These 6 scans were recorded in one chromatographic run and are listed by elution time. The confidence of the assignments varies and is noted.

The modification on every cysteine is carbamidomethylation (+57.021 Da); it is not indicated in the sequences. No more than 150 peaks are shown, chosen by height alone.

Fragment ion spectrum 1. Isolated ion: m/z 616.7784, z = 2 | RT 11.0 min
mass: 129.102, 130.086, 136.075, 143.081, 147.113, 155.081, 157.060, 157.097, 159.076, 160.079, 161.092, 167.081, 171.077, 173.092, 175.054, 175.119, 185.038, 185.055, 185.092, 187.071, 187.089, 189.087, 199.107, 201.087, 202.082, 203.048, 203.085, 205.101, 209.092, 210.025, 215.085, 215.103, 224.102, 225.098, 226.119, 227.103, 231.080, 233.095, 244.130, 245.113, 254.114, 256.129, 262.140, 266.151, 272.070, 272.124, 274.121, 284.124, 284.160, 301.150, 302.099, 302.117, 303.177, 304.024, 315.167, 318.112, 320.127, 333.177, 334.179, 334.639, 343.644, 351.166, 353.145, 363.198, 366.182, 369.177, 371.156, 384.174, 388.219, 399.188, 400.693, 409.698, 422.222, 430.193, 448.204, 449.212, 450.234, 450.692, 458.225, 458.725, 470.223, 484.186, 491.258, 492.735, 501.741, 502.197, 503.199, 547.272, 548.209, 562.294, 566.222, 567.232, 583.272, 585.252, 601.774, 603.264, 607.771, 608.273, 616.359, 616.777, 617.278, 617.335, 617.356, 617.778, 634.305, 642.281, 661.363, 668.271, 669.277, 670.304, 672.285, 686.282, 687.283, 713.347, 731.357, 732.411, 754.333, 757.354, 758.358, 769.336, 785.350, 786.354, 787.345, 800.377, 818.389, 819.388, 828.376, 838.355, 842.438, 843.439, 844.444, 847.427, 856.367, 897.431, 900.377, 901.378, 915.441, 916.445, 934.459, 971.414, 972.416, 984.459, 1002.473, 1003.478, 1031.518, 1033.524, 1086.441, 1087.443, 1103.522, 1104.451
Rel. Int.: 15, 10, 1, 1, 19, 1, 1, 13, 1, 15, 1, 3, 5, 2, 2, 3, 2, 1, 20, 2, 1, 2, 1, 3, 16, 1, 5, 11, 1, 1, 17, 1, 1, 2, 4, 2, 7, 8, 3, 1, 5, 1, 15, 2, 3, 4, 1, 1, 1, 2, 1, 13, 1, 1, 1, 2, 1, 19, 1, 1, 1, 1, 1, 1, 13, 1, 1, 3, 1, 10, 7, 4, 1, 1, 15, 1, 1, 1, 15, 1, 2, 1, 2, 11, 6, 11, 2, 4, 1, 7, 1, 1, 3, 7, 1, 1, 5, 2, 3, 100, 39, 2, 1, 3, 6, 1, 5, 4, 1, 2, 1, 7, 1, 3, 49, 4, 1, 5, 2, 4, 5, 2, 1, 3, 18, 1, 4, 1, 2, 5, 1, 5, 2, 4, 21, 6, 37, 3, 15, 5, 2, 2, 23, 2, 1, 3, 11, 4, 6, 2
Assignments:
y1+: 147.113
y2+: 262.140
y3+: 333.177
y4+: 448.204
y5+: 547.272
y6+: 634.305
y7+: 731.357
y7++: 366.182
y8+: 818.389
y8++: 409.698
y9+: 915.441
y9++: 458.225
y10+: 1002.473
y10++: 501.741
b2+: 231.080
b3+: 318.112
b5+: 502.197
b7+: 686.282
b8+: 785.350
b9+: 900.377
b10+: 971.414
b11+: 1086.441
y1-H2O+: 129.102
y1-NH3+: 130.086
y2-H2O+: 244.130
y2-NH3+: 245.113
y3-H2O+: 315.167
y4-H2O+: 430.193
y7-H2O+: 713.347
y8-H2O+: 800.377
y8-H2O++: 400.693
y9-H2O+: 897.431
y10-H2O+: 984.459
y10-H2O++: 492.735
b2-CH4SO+: 167.081
b3-CH4SO+: 254.114
b4-CH4SO+: 351.166
b5-H2O+: 484.186
b7-H2O+: 668.271
a8+: 757.354
prec-H2O++: 607.771
prec++: 616.777
T(-h2o)S-CO internal: 143.081
SP-CO internal: 157.097
DA-CO internal: 159.076
T(-h2o)S internal: 171.077
SP internal: 185.092
DA internal: 187.071
VD internal: 215.103
PSV-H2O internal: 266.151
SPS internal: 272.124
PSV internal: 284.160
DAD internal: 302.099
SPSP internal: 369.177
PSVD internal: 399.188
PSVDA internal: 470.223
PSPSVD internal: 583.272
PSVDAD internal: 585.252
y3+ isotope: 334.179
y9++ isotope: 458.725
b5+ isotope: 503.199
prec-H2O++ isotope: 608.273
prec++ isotope: 617.278
prec++ 2nd isotope: 617.778
b7-H2O+ isotope: 669.277
b7+ isotope: 687.283
a8+ isotope: 758.358
b8+ isotope: 786.354
y8+ isotope: 819.388
b9+ isotope: 901.378
y9+ isotope: 916.445
b10+ isotope: 972.416
y10+ isotope: 1003.478
b11+ isotope: 1087.443
Peptide call: M(ox)T(-h2o)SPSPSVDADK
Match confidence: fairly high
Theoretical neutral mass: 1231.5391 Da; Explained intensity: 73%; Protein match: Inactive protein-arginine deiminase type-6 (PADI6, Q6TGC4); Residues: 87-98; Neutral mass: 1231.542 Da; Order taken from the database: M1-T2

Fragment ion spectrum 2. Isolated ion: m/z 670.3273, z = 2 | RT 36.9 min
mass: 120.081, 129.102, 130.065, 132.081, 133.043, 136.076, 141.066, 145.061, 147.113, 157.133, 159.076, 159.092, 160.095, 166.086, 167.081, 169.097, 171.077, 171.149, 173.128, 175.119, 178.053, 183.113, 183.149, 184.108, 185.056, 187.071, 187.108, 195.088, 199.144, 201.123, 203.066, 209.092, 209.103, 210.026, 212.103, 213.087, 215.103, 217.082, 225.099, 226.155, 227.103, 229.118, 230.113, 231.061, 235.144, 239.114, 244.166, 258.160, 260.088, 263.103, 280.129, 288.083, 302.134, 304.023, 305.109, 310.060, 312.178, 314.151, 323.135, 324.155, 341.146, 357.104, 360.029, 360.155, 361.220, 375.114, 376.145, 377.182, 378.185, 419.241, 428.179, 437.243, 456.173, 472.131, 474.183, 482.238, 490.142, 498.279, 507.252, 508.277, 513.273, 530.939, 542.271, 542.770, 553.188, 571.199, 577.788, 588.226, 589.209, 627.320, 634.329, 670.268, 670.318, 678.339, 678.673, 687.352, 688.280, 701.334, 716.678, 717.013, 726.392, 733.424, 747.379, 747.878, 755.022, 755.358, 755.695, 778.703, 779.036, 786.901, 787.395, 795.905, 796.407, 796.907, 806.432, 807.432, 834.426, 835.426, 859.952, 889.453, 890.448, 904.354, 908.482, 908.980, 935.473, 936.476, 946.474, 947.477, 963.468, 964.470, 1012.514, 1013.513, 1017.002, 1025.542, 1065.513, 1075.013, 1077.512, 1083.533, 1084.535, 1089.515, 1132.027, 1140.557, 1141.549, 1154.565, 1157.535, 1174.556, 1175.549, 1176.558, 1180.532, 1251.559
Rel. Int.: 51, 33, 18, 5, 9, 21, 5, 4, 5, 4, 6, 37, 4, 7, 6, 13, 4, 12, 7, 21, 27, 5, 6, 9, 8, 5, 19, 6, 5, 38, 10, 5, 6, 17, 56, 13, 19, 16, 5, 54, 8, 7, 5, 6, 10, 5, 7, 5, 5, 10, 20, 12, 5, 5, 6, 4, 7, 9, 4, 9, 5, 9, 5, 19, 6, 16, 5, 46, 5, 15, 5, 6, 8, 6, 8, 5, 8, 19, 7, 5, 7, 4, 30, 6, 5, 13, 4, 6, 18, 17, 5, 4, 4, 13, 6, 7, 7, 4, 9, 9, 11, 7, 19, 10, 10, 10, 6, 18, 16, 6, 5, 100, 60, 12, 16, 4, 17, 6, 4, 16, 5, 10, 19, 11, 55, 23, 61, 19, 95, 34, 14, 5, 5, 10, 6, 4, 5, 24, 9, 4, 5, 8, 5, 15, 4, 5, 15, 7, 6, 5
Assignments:
y1+: 166.086
y2+: 280.129
y3+: 377.182
y10+: 1077.512
b3+: 419.241
b7+: 687.352
b8+: 834.426
b9+: 963.468
b9++: 482.238
b11+: 1174.556
y2-NH3+: 263.103
y3-NH3+: 360.155
b4-H2O+: 498.279
b11-NH3+: 1157.535
a2+: 235.144
a8+: 806.432
a9+: 935.473
PGG internal: 212.103
EPN-H2O internal: 323.135
EPN internal: 341.146
imm F: 120.081
imm Y: 136.076
y3+ isotope: 378.185
a8+ isotope: 807.432
b8+ isotope: 835.426
a9+ isotope: 936.476
b9+ isotope: 964.470
Peptide call: YVRPGGGFEPNF
Match confidence: high
Theoretical neutral mass: 1338.6357 Da; Explained intensity: 28%; Protein match: Glutathione peroxidase 1 (GPX1, P07203); Residues: 98-109; Neutral mass: 1338.640 Da; Order taken from the database: Y1-V2, P4-G7

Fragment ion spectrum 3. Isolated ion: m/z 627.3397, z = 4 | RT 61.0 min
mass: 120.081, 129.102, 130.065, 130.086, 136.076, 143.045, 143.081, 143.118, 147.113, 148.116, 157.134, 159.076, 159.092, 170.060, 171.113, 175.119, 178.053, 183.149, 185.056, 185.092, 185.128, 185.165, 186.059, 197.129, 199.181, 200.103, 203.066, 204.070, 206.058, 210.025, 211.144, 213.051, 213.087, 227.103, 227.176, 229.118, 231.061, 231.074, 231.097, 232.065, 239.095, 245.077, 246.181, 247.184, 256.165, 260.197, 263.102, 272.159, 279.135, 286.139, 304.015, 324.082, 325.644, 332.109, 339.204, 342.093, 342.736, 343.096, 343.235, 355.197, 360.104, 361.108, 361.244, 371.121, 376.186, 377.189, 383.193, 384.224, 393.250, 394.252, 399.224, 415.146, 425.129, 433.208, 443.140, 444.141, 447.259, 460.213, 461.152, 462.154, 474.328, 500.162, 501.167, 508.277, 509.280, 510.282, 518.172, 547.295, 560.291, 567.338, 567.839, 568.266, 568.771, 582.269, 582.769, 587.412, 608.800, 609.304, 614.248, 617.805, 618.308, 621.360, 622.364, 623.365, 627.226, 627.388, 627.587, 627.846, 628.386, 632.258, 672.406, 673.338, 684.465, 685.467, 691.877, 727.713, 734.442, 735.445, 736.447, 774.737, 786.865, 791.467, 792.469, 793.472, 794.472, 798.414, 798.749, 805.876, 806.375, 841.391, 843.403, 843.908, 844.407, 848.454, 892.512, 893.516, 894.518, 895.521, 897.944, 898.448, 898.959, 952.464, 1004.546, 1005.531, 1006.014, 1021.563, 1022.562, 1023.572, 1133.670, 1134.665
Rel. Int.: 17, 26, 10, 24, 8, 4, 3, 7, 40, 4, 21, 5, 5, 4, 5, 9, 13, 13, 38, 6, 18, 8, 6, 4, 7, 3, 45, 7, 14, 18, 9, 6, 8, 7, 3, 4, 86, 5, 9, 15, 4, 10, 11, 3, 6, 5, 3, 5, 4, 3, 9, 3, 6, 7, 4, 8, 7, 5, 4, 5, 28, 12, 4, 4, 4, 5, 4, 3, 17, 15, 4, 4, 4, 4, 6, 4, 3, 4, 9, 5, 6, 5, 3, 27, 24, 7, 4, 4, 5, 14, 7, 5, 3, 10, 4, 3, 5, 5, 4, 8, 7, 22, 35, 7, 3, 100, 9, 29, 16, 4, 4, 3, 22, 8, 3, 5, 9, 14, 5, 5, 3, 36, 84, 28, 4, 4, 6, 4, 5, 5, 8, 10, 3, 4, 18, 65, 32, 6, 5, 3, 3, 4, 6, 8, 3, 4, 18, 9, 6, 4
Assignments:
y1+: 147.113
y2+: 260.197
y3+: 361.244
y4+: 474.328
y5+: 587.412
y6+: 684.465
y6++: 342.736
y10+: 1133.670
y10++: 567.338
y12++: 672.406
y22+++: 774.737
y23+++: 798.414
b2+: 185.128
b3+: 256.165
b5+: 384.224
y1-H2O+: 129.102
y1-NH3+: 130.086
y3-H2O+: 343.235
a2+: 157.134
y1+ isotope: 148.116
y10++ isotope: 567.839
y6+ isotope: 685.467
y23+++ isotope: 798.749
y10+ isotope: 1134.665
Peptide call: IAAAGLDVTSPEPLPTNHPLLTLK with a potassium ion in place of a proton (+37.956 Da) (unlocalised)
Match confidence: low
Neutral mass: 2505.330 Da

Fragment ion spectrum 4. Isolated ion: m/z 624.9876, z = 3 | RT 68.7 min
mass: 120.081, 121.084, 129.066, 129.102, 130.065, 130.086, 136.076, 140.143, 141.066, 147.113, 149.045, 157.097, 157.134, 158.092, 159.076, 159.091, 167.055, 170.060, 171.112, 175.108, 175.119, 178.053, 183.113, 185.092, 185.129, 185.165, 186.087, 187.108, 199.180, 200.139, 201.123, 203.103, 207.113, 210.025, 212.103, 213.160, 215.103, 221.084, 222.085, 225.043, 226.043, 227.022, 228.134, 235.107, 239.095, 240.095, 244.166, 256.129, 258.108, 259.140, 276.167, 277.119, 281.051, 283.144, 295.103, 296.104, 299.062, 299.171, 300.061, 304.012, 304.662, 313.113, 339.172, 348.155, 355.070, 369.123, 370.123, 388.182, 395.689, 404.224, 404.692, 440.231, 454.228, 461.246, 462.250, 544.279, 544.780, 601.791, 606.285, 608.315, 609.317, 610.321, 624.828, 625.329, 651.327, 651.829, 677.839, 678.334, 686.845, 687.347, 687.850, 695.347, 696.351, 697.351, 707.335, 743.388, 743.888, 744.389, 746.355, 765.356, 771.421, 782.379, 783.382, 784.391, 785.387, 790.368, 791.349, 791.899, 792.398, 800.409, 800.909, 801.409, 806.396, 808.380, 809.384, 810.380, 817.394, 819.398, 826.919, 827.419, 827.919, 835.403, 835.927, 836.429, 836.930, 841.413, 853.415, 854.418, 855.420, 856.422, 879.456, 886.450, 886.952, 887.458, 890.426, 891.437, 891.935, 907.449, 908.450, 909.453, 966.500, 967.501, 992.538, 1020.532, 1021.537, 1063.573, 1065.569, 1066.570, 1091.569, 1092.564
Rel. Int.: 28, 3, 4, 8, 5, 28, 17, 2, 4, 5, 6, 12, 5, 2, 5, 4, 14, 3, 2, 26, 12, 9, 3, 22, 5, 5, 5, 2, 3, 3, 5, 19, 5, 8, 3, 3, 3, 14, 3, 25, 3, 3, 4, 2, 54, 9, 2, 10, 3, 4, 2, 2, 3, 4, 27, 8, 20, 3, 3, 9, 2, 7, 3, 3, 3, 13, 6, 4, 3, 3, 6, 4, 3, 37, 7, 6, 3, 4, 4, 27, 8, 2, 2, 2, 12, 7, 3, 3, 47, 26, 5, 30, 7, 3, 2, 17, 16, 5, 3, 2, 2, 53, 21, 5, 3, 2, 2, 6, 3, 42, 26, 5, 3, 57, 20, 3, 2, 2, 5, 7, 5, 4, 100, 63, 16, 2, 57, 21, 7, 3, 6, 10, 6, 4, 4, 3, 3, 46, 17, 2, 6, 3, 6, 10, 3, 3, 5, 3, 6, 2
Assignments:
y1+: 175.119
y2+: 276.167
y3+: 404.224
y4+: 461.246
y5+: 608.315
y5++: 304.662
y6+: 695.347
y7+: 782.379
y8+: 853.415
y9+: 966.500
y10+: 1065.569
y11++: 601.791
y12++: 651.327
y13++: 686.845
y14++: 743.388
y15++: 800.409
y16++: 835.927
y17++: 886.450
b2+: 203.103
b4+: 388.182
b8+: 808.380
b9+: 907.449
b10+: 1020.532
b11+: 1091.569
y1-NH3+: 158.092
y2-NH3+: 259.140
y6-H2O++: 339.172
y7-NH3+: 765.356
y8-H2O+: 835.403
y13-H2O++: 677.839
y15-NH3++: 791.899
y16-H2O++: 826.919
y16-NH3++: 827.419
b2-H2O+: 185.092
b3-H2O+: 256.129
b8-H2O+: 790.368
b8-NH3+: 791.349
b9-NH3+: 890.426
a2+: 175.108
a9+: 879.456
a10+: 992.538
a11+: 1063.573
AS-H2O internal: 141.066
LA-CO internal: 157.134
AS internal: 159.076
AV internal: 171.112
LA internal: 185.129
VI-CO internal: 185.165
AN internal: 186.087
NL-CO internal: 200.139
SF-CO internal: 207.113
VI internal: 213.160
NL internal: 228.134
SF internal: 235.107
ANL internal: 299.171
imm F: 120.081
imm F isotope: 121.084
y4+ isotope: 462.250
y5+ isotope: 609.317
y5+ 2nd isotope: 610.321
y12++ isotope: 651.829
y13-H2O++ isotope: 678.334
y13++ isotope: 687.347
y13++ 2nd isotope: 687.850
y6+ isotope: 696.351
y6+ 2nd isotope: 697.351
y14++ isotope: 743.888
y14++ 2nd isotope: 744.389
y7+ isotope: 783.382
y7+ 2nd isotope: 784.391
y15-NH3++ isotope: 792.398
y15++ isotope: 800.909
y15++ 2nd isotope: 801.409
b8+ isotope: 809.384
b8+ 2nd isotope: 810.380
y16-NH3++ isotope: 827.919
y16++ isotope: 836.429
y16++ 2nd isotope: 836.930
y8+ isotope: 854.418
y8+ 2nd isotope: 855.420
y8+ 3rd isotope: 856.422
y17++ isotope: 886.952
y17++ 2nd isotope: 887.458
b9-NH3+ isotope: 891.437
b9+ isotope: 908.450
b9+ 2nd isotope: 909.453
y9+ isotope: 967.501
b10+ isotope: 1021.537
y10+ isotope: 1066.570
b11+ isotope: 1092.564
Peptide call: TTANLAVDVIASSFGQTR and a sodium ion in place of a proton (+21.982 Da), position not fixed by the fragments
Match confidence: fairly high
Protein match: Arginase-2, mitochondrial (ARG2, P78540); Residues: 310-327; Neutral mass: 1871.941 Da

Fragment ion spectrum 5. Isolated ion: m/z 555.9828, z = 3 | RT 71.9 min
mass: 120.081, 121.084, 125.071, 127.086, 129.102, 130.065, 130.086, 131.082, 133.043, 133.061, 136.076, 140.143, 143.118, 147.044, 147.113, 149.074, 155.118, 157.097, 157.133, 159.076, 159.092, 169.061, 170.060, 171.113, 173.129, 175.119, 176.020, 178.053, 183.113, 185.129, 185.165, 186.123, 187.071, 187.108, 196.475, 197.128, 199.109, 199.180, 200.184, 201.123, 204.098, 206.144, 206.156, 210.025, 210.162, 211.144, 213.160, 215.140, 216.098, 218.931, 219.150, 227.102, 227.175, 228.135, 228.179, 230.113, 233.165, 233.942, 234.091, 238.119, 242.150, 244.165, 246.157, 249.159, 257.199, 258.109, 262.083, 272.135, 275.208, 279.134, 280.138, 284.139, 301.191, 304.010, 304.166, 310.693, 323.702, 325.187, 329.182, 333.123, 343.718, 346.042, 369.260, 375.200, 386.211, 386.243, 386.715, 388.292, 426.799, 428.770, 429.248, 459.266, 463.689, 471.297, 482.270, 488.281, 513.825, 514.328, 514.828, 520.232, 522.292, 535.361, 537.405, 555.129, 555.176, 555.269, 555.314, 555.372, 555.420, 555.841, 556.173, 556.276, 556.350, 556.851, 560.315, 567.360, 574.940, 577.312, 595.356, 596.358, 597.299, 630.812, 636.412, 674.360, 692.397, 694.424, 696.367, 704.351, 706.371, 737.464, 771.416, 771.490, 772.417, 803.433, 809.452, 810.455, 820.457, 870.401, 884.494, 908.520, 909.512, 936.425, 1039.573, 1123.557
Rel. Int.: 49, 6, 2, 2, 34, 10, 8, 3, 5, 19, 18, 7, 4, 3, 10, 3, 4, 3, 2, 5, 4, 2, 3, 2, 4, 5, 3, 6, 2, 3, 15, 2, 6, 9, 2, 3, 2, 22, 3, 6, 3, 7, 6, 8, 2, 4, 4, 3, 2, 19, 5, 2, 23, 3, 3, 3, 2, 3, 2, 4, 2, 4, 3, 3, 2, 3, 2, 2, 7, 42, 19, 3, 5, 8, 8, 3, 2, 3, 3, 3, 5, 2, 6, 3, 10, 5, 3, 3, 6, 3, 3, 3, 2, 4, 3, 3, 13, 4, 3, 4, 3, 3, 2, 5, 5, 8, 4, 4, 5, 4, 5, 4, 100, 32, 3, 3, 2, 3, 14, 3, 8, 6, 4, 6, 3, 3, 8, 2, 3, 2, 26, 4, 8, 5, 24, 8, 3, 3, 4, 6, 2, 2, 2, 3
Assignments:
y1+: 175.119
y2+: 246.157
y3+: 375.200
y10++: 595.356
b2+: 201.123
b3+: 329.182
b7+: 803.433
b2-H2O+: 183.113
a2+: 173.129
imm F: 120.081
imm F isotope: 121.084
Peptide call: SIQM(ox)LTLLRAFEAR as its M+1 isotope
Match confidence: low
Alternative assignments: SALTVQFVQGIFVEK (very low)
Neutral mass: 1664.927 Da (M+1 peak)

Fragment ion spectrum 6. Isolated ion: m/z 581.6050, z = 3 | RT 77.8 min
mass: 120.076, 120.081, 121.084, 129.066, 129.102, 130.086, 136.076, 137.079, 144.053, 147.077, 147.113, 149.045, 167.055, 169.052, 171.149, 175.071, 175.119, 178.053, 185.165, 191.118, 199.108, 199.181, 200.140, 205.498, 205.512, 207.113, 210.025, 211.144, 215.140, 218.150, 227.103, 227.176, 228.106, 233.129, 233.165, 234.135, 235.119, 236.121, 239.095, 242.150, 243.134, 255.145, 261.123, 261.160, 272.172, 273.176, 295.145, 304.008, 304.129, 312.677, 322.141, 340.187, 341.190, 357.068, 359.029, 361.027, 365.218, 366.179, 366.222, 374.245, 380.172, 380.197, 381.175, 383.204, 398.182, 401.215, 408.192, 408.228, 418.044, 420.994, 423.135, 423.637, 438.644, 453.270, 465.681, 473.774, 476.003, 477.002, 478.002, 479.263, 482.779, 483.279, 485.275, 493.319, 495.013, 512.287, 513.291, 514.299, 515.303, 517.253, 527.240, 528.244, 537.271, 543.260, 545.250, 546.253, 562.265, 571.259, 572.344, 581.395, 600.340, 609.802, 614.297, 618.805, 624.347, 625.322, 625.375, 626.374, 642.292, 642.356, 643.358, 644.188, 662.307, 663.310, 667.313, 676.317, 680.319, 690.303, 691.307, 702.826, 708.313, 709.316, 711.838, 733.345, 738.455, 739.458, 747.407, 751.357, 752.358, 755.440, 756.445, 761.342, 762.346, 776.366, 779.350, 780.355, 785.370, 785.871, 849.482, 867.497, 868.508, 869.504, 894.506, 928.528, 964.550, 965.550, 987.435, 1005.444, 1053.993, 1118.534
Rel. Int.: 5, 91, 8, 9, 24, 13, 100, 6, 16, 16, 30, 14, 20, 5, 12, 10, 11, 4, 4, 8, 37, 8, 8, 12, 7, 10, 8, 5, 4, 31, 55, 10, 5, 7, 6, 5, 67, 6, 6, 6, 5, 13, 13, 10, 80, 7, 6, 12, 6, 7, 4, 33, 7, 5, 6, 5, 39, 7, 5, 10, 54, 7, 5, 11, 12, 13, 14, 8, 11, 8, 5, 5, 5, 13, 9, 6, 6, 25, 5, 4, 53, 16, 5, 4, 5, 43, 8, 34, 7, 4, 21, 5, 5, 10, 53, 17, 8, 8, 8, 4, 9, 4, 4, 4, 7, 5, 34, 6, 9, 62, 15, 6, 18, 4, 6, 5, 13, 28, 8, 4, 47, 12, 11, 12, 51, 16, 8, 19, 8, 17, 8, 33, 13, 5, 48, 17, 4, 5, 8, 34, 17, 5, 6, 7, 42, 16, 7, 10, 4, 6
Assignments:
y1+: 175.119
y2+: 272.172
y3+: 401.215
y4+: 514.299
y5+: 642.356
y6+: 755.440
b2+: 175.071
b3+: 322.141
y2-NH3+: 255.145
y3-H2O+: 383.204
y5-H2O+: 624.347
y5-H2O++: 312.677
y8-H2O+: 964.550
y8-H2O++: 482.779
y12-NH3++: 702.826
b3-H2O+: 304.129
a2+: 147.077
IEP internal: 340.187
imm F: 120.081
imm F isotope: 121.084
y2+ isotope: 273.176
IEP internal isotope: 341.190
y8-H2O++ isotope: 483.279
y4+ isotope: 515.303
y5+ isotope: 643.358
y6+ isotope: 756.445
y8-H2O+ isotope: 965.550
Peptide call: SSFADISNLLQIEPR plus an iron(III) ion in place of three protons (+52.911 Da), site not determined
Match confidence: fairly high
Protein match: Mitochondrial import receptor subunit TOM34 (TOMM34, Q15785); Residues: 279-293; Neutral mass: 1741.793 Da

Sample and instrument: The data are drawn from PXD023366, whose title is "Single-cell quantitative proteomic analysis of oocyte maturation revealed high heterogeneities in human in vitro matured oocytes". The sample was taken from Homo sapiens. Single oocytes lysed in RapiGest, reduced with DTT, alkylated with iodoacetamide, digested with trypsin, desalted on StageTips; label-free LC-MS/MS on a Q Exactive HF. Conditions of this sample: material: oocyte (single cell); time: germinal vesicle stage; treatment: none (immature). Digestion of the proteins employed trypsin. Peptides were fragmented with HCD and the spectra were recorded on Q Exactive HF.